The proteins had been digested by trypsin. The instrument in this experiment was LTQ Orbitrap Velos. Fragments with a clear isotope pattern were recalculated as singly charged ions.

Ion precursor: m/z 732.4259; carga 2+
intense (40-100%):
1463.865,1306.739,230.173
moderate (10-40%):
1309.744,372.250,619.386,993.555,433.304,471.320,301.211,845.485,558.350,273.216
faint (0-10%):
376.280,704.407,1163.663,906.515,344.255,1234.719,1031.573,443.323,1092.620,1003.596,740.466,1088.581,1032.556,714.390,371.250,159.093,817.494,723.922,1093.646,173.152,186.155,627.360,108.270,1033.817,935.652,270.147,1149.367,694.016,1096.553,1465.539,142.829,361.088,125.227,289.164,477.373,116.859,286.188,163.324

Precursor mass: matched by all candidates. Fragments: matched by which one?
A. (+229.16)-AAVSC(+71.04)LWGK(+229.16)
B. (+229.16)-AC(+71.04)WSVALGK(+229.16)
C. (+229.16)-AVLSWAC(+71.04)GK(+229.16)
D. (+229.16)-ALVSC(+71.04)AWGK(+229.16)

Selected: A, (+229.16)-AAVSC(+71.04)LWGK(+229.16). Matched b and y ion counts: 14 for A, 6 for B, 6 for C and 8 for D.

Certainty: 99%
Assigned peaks:
159.093: imm(W)
230.173: intact tag
273.216: a1
301.211: b1
344.255: a2
372.250: b2
376.280: y1
433.304: y2
443.323: a3
471.320: b3
558.350: b4
619.386: y3
714.390: b5-H2O
723.922: precursor-NH3++
817.494: a6
845.485: b6
906.515: y5
993.555: y6
1031.573: b7
1088.581: b8
1092.620: y7
1163.663: y8
1463.865: precursor